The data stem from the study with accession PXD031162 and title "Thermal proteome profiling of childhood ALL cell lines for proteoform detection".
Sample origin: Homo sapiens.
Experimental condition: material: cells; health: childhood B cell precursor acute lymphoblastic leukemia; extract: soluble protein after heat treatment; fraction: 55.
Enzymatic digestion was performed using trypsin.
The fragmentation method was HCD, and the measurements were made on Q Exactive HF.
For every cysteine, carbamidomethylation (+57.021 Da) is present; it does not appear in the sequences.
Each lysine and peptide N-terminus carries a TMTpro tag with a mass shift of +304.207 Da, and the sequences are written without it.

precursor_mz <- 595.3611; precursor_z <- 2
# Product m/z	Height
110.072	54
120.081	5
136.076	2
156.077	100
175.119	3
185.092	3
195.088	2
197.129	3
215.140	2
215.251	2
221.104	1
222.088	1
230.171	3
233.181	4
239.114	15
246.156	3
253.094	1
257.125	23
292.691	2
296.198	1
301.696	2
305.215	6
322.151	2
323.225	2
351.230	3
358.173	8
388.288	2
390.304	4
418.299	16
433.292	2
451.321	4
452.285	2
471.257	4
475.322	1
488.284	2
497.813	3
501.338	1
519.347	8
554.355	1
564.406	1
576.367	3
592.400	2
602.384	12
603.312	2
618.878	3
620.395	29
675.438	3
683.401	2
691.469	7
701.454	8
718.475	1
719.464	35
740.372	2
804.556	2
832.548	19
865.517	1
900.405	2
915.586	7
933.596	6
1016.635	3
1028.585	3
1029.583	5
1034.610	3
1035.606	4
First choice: LTTVLTTH (99%)
Chemical formula: C47[13C]7H93N11[15N]2O16
Calculated monoisotopic mass: 1188.7039 Da
Mass error: +3.2 ppm
Measured neutral mass: 1188.708 Da
Cleavage: one end was not made by the enzyme
Order not shown by the fragments: none
Fragment annotation: 156.077 (y(1)+), 257.125 (y(2)+), 358.173 (y(3)+), 471.257 (y(4)+), 418.299 (b(1)+), 519.347 (b(2)+), 620.395 (b(3)+), 719.464 (b(4)+), 832.548 (b(5)+), 933.596 (b(6)+), 239.114 (y(2)-H2O+), 501.338 (b(2)-H2O+), 602.384 (b(3)-H2O+), 701.454 (b(4)-H2O+), 915.586 (b(6)-H2O+), 1016.635 (b(7)-H2O+), 390.304 (a(1)+), 592.400 (a(3)+), 691.469 (a(4)+), 804.556 (a(5)+), 197.129 (int(LT-H2O)), 215.140 (int(LT)), 110.072 (imm. H), 305.215 (whole tag)